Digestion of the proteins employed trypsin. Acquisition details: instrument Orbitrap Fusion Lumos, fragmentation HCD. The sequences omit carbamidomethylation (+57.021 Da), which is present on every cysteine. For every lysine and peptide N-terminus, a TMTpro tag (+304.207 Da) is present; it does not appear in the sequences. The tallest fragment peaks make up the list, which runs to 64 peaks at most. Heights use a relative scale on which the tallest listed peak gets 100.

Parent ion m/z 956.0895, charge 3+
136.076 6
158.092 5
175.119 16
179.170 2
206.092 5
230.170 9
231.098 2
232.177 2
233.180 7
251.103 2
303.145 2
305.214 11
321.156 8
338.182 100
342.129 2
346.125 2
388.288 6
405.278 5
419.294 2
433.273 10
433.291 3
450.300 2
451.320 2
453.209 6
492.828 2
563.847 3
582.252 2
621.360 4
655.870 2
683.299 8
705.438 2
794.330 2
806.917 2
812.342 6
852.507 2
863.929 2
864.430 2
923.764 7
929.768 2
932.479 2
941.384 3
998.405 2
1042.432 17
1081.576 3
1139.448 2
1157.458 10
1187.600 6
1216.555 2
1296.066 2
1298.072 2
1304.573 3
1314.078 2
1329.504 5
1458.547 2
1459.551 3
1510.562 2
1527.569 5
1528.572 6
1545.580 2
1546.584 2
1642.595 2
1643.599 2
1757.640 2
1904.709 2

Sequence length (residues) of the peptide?
Its length is 18 residues.

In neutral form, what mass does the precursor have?
From (m/z − 1.00728) × 3 we get 2865.247 Da.

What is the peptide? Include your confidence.
QKFNDS[+79.9663]EGDDTEETEDYR
Confidence in the match: confident

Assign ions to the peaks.
136.076 Imm-Y | 158.092 y1-NH3 | 175.119 y1 | 231.098 internal TE | 305.214 cleaved tag | 321.156 y2-NH3 | 338.182 y2 | 346.125 internal DTE | 405.278 a1 | 433.273 b1 | 433.291 b2++ | 453.209 y3 | 563.847 b4++ | 582.252 y4 | 621.360 b5++ | 655.870 b6-H3PO4++ | 683.299 y5 | 794.330 y6-H2O | 812.342 y6 | 863.929 b10-H3PO4++ | 864.430 b10-H3PO4++ 13C | 941.384 y7 | 1042.432 y8 | 1139.448 y9-H2O | 1157.458 y9 | 1329.504 y11 | 1458.547 y12 | 1459.551 y12 13C | 1527.569 y13-H3PO4 | 1528.572 y13-H3PO4 13C | 1642.595 y14-H3PO4 | 1643.599 y14-H3PO4 13C

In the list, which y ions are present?
y1, y2, y3, y4, y5, y6, y7, y8, y9, y11 and y12.

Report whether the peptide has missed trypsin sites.
Total missed: 1 (after K2).

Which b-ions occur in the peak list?
b1, b2, b4 and b5.

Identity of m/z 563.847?
m/z 563.847 is assigned as b4++, that is, the first 4 residues (QKFN), charge 2+.